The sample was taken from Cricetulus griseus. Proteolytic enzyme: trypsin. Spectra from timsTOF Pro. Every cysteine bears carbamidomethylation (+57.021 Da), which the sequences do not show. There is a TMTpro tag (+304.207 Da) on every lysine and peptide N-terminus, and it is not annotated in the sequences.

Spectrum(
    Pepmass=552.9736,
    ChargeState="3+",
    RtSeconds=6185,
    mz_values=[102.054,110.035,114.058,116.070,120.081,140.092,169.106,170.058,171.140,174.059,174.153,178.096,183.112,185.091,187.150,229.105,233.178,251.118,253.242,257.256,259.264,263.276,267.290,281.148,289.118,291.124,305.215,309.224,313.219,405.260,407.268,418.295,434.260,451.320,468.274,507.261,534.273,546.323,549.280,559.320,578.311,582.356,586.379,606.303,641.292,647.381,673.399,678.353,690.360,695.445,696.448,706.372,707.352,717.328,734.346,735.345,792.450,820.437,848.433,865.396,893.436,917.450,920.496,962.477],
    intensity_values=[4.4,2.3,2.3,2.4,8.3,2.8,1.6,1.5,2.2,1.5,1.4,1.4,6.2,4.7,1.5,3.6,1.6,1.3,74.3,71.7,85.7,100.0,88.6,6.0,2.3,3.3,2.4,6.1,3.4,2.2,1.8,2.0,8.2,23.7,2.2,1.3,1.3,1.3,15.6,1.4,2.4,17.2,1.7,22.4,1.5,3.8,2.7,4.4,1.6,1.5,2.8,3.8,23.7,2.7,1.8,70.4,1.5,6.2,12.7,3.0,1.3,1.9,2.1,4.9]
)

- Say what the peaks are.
  451.320 y1 +K
582.356 y2 +M
695.445 y3 +L
434.260 b1 +E
549.280 b2 +D
606.303 b3 +G
735.345 b4 +E
848.433 b5 +L
962.477 b6 +N
792.450 y4-NH3
717.328 b4-H2O
578.311 a3
707.352 a4
820.437 a5
102.054 Imm-E
305.215 whole tag

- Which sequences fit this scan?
  EDGELNLMK
Conf.: near certain, 99%
Not ruled out: none found

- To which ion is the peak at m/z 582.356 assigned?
  The m/z 582.356 peak is y2, meaning the last 2 residues (MK), charge 1+.

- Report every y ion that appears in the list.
  y1, y2 and y3.